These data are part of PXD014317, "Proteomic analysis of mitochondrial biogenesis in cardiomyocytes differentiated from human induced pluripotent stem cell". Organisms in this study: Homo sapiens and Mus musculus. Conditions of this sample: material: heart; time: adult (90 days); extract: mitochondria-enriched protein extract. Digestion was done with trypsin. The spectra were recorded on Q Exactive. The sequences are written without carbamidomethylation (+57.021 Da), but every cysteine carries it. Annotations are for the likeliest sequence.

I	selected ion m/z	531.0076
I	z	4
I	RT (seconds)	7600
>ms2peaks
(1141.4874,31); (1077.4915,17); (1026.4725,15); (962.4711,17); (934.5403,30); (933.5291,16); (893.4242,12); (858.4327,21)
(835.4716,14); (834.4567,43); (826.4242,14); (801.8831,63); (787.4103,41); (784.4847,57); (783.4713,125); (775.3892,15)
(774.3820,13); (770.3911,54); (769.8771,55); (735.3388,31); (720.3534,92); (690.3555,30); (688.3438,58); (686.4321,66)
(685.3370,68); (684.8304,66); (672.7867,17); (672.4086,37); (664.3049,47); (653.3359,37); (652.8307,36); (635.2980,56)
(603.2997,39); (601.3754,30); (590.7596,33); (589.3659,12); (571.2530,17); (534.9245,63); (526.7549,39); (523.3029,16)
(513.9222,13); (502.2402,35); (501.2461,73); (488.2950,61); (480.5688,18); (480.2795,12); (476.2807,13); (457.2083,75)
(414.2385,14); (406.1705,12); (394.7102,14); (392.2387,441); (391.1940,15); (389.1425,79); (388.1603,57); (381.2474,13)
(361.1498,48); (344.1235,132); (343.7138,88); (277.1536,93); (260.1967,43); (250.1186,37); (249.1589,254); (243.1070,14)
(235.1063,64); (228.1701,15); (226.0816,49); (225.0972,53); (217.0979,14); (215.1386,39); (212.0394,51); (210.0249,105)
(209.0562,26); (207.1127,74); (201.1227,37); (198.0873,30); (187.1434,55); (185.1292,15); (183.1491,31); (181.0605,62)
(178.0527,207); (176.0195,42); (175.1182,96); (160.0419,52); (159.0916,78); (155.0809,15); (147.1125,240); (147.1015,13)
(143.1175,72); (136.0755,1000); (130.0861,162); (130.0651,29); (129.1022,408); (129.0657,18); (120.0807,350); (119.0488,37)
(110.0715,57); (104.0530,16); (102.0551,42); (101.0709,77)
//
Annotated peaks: 136.0755 is imm. Y; 129.1022 is y1-H2O; 120.0807 is imm. F; 249.1589 is internal YL-CO; 147.1125 is y1; 130.0861 is y1-NH3; 277.1536 is internal YL; 720.3534 is y12²⁺; 389.1425 is b3-NH3; 101.0709 is a1; 207.1127 is internal YA-CO; 501.2461 is b4-H2O; 685.3370 is y11²⁺ iso1; 684.8304 is y11²⁺; 235.1063 is internal YA; 534.9245 is y13³⁺; 801.8831 is y13²⁺; 110.0715 is imm. H; 388.1603 is b3-H2O; 635.2980 is y10²⁺; 225.0972 is b2-H2O; 226.0816 is b2-NH3; 664.3049 is b5-H2O; 260.1967 is y2; 603.2997 is y10-CH4SO²⁺; 526.7549 is p-NH3⁴⁺; 653.3359 is y11-CH4SO²⁺ iso1; 652.8307 is y11-CH4SO²⁺; 1141.4874 is y9; 735.3388 is b6-H2O; 858.4327 is y14²⁺; 480.5688 is y12³⁺; 962.4711 is y8-CH4SO; 571.2530 is y9²⁺; 1077.4915 is y9-CH4SO; 104.0530 is imm. M; 1026.4725 is y8; 391.1940 is internal NYL; 228.1701 is internal VK; 826.4242 is y14-CH4SO²⁺; 243.1070 is b2; 774.3820 is y6; 480.2795 is y4; 406.1705 is b3
Candidate sequences:
* QNYLYAVKDHDM(+15.99)FGYIK, probability 99%
Modifications: oxidation on M12 | Chemical formula: C98H141N23O28S | Calculated monoisotopic mass: 2120.0037 Da | Precursor mass error: -1.1 ppm | Source protein: NADH dehydrogenase [ubiquinone] 1 subunit C2 (Ndufc2, Q9CQ54) | Neutral mass: 2120.001 Da | Stretches of unproven order: Q1-N2, H10-D11, M12-F13, G14-Y15